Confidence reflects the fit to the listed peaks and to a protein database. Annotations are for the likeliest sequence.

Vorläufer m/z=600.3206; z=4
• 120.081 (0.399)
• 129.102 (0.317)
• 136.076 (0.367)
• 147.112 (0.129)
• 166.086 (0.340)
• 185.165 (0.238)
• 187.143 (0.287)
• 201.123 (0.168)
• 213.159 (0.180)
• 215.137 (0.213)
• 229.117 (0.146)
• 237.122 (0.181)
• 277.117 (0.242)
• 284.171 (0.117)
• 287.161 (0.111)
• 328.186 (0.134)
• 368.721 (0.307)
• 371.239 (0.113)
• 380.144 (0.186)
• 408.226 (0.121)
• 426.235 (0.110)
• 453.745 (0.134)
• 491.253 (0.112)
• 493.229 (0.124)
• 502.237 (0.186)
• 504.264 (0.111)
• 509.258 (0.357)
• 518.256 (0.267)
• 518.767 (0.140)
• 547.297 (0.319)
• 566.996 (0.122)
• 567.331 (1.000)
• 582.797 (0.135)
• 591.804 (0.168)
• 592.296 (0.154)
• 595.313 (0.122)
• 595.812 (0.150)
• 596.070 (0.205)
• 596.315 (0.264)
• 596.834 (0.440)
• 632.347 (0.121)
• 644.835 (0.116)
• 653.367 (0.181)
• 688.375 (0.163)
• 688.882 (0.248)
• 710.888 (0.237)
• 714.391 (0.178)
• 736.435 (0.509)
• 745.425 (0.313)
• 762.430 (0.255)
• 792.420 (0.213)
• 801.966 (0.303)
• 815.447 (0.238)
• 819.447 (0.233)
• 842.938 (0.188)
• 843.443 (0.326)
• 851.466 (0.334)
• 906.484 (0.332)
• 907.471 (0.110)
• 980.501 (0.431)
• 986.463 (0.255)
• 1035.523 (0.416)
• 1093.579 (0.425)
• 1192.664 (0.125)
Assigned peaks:
736.44,y6
596.83,y10++
980.50,y8
1093.58,y9
136.08,imm(Y)
851.47,y7
843.44,y14++ isotope
547.30,y9++
129.10,y1-H2O
368.72,y6++
596.32,parent-NH3++++ isotope
815.45,b8
710.89,y12++
792.42,y13++
596.07,parent-NH3++++
842.94,y14++
502.24,b5
380.14,internal-TYD
653.37,y11++
714.39,b7
595.81,parent-H2O++++
328.19,internal-DLV
147.11,y1
1192.66,y10
493.23,internal-LTYD
408.23,b8++
284.17,y2
644.84,b12-NH3++
491.25,internal-YDLV
426.24,y7++
First choice: AKAAC[+57.0215]VLTYDLVLEDPLELHK
Match confidence: 0.99
Calculated monoisotopic mass: 2397.2614 Da
Bonds covered: 12 of 20
Stretches of unproven order: A1-C5, V6-L7, P16-L19

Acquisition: Sample details: run type: standard. The spectra were recorded with HCD fragmentation. Source: synthetic peptides.